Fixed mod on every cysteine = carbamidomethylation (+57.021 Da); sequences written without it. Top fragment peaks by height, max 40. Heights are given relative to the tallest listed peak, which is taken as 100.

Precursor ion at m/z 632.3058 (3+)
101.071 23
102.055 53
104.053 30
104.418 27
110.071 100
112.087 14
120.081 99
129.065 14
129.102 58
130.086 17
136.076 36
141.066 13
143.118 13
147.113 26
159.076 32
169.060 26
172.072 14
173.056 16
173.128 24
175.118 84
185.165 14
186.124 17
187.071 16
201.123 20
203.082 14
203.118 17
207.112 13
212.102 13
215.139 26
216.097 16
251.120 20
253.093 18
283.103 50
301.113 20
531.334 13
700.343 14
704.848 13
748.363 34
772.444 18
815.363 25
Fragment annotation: [(175.118, "y_1+"), (531.334, "y_4+"), (704.848, "y_11++"), (748.363, "y_12++"), (187.071, "b_2+"), (301.113, "b_3+"), (169.060, "b_2-H2O+"), (283.103, "b_3-H2O+"), (102.055, "a_1+"), (159.076, "a_2+"), (172.072, "GN internal"), (173.128, "SL-CO internal"), (201.123, "SL internal"), (253.093, "HD internal"), (110.071, "immonium H"), (112.087, "immonium R-NH3"), (120.081, "immonium F"), (136.076, "immonium Y")]
Assignment: EGNVSFHDYSLDLSRR
Confidence: 0.90
Runners-up: nothing close
PTMs: none
Molecular formula: C81H123N25O28
Calculated monoisotopic mass: 1893.8969 Da
Mass error: -0.7 ppm
Bonds covered: 6 of 15
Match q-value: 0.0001
From protein: Glutamate--cysteine ligase (gshA, Q7WES2)
Observed mass: 1893.896 Da
Stretches of unproven order: E1-G2, F6-D12, L13-R15

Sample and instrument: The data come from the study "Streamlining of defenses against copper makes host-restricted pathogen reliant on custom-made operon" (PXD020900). Source organism: Bordetella bronchiseptica. Experimental condition: material: cells; medium: Stainer-Scholte medium. Proteins were cut into peptides with trypsin. The data come from Q Exactive.